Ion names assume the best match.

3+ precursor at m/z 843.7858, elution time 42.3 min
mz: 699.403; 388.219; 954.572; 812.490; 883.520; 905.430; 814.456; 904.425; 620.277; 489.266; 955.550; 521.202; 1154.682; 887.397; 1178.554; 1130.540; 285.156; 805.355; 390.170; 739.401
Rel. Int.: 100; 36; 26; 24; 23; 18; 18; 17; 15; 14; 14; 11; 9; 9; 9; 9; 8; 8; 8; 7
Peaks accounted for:
* 388.219 = y4
* 489.266 = y5 +T
* 699.403 = y7 +PL
* 812.490 = y8 +L
* 883.520 = y9 +A
* 954.572 = y10 +A
* 1154.682 = y12 +SL
* 285.156 = b3 +GNL
* 805.355 = b7
* 904.425 = b8 +V
* 887.397 = b8-NH3
* 620.277 = internal PEYMV
* 905.430 = b8 isotope
Match: GNLPEYMVPGAFVSLAALPLTPSGK
Conf.: fairly confident, 90%
Also possible: none
Modified residues: none
Chemical formula: C117H185N27O33S
Monoisotopic mass: 2528.3349 Da
Mass error: +0.3 ppm
Matched intensity: 80%
Bonds covered: 10 of 24
Species: Myxococcus xanthus
Neutral mass: 2528.336 Da
Order not fixed by the main ion series: G1-L3, P4-M7, P9-V13, S14-L15, P19-L20, P22-K25

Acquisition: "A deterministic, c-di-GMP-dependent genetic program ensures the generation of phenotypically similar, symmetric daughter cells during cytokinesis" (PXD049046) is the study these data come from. Material from Myxococcus xanthus was analysed. Recorded for this sample: material: cells; treatment: biotin 100 µM and cephalexin 35 µg/ml; time: 4 h; medium: 1% CTT liquid medium; extract: streptavidin enrichment of biotinylated proteins, on-bead tryptic digest. The digesting enzyme was trypsin. MS/MS on Orbitrap Exploris 480, fragmentation by HCD.